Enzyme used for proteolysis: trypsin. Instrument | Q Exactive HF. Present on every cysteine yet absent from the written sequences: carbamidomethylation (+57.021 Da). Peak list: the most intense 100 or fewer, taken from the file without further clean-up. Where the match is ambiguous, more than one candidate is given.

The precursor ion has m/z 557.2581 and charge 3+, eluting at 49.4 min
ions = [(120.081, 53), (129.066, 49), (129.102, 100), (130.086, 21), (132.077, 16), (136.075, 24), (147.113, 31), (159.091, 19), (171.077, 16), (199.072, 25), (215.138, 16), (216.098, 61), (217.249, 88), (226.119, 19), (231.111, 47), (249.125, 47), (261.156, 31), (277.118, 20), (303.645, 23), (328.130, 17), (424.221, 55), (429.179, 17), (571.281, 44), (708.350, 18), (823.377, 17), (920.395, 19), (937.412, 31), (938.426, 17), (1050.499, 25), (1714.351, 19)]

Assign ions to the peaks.
120.081 = imm. F, 129.102 = y1-18, 130.086 = y1-17, 136.075 = imm. Y, 147.113 = y1, 199.072 = b2-17, 216.098 = b2, 249.125 = internal FE-28, 261.156 = y2, 277.118 = internal FE, 424.221 = y3, 571.281 = y4, 708.350 = y5, 823.377 = y6, 920.395 = y7-17, 937.412 = y7, 1050.499 = y8

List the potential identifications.
TNQFEINDHFYNK 0.99

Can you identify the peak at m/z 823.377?
m/z: 823.377 | Ion: y6 | Description: the last 6 residues (DHFYNK), charge 1+

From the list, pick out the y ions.
y1, y2, y3, y4, y5, y6, y7 and y8.

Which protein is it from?
Protein DltD (dlt4, Q7BU39), residues 261 to 273 (not unique: other genes encoding it, 1).